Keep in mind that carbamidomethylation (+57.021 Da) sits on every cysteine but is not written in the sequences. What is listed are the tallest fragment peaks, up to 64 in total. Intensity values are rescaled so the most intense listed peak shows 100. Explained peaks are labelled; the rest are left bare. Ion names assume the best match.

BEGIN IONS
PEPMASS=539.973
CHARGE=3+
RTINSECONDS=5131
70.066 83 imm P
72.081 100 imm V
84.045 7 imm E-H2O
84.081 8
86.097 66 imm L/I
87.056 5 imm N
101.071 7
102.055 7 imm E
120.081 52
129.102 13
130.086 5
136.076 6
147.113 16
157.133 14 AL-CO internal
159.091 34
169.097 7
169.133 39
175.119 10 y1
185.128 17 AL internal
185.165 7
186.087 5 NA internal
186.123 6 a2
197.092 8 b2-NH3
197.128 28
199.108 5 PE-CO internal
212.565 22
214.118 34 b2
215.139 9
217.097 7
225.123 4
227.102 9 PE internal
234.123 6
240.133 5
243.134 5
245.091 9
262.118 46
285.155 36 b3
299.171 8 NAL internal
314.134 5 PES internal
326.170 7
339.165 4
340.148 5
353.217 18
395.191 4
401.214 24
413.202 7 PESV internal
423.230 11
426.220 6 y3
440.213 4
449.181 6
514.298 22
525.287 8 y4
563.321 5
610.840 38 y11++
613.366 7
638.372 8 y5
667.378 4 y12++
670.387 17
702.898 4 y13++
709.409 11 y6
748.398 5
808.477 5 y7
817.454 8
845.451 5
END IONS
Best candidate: VNALPESVVAIVNHR
Match confidence: very strong, 99%
Modified residues: none
Molecular formula: C71H120N22O21
Share of listed intensity explained: 51%
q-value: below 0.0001
Protein: Gly-Xaa carboxypeptidase (CNAG_03420, J9VVK0)
Protein positions: 424-438
Protein's organism: Cryptococcus neoformans
Measured neutral mass: 1616.897 Da
Residues whose order the peaks leave open: V1-N2, P5-V8, N13-H14

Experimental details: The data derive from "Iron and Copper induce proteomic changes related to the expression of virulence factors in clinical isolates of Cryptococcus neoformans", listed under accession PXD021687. Species of origin: Cryptococcus neoformans VNI. Conditions of this sample: strain: clinical isolate 2807 (VNI); material: cytoplasmic protein extract of yeast cells; medium: minimal medium. Proteins were proteolysed with trypsin. The experiment used Q Exactive HF as its mass spectrometer.